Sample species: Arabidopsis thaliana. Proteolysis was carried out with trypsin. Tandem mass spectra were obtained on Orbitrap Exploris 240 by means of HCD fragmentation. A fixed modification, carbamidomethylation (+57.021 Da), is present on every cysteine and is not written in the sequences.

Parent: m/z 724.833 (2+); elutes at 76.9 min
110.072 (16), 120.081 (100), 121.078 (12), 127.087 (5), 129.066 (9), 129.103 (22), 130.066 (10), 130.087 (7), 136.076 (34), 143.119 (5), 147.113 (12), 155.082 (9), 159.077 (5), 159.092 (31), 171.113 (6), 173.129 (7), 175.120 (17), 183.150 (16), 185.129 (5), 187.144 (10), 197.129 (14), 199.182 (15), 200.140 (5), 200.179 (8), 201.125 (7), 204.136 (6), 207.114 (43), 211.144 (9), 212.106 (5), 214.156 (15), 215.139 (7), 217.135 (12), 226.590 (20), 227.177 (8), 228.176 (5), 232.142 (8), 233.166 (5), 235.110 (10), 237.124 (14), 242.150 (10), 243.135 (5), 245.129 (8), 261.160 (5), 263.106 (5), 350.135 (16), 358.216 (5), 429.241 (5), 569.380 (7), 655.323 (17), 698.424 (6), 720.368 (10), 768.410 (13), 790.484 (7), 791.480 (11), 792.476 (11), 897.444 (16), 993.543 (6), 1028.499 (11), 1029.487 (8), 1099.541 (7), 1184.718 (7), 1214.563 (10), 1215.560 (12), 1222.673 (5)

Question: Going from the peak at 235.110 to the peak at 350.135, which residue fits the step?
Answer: The interval measures 115.025 and matches aspartate (D), residue mass 115.027.

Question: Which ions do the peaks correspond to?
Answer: 175.120 = y1 +R, 232.142 = y2 +G, 655.323 = y5 +FFE, 768.410 = y6 +I, 897.444 = y7 +E, 1028.499 = y8 +M, 1099.541 = y9 +A, 1214.563 = y10 +D, 235.110 = b2 +SF, 350.135 = b3 +D, 207.114 = a2, 120.081 = Imm-F, 1215.560 = y10+i

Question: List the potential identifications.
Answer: SFDAMEIFFEGR 99%